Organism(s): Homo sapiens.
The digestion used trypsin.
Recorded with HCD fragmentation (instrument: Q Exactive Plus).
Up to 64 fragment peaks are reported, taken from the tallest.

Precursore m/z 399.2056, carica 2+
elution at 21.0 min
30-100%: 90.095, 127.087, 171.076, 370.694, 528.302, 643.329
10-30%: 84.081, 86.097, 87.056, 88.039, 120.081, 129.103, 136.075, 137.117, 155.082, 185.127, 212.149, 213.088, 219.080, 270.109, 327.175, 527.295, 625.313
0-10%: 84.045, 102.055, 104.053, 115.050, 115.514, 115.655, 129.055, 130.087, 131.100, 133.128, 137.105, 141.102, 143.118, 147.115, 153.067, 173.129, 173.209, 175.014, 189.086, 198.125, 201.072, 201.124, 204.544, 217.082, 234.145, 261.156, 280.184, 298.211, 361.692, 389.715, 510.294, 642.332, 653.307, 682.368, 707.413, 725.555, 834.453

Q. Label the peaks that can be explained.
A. 84.045 Imm-E-H2O, 86.097 Imm-L/I, 88.039 Imm-D, 102.055 Imm-E, 127.087 a2, 155.082 b2, 185.127 y1, 213.088 internal PD, 270.109 b3, 298.211 y2, 361.692 y6-H2O²⁺, 370.694 y6²⁺, 510.294 y4-H2O, 528.302 y4, 625.313 y5-H2O, 643.329 y5

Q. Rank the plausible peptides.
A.
1. GPDETLR[+10.0083] 98%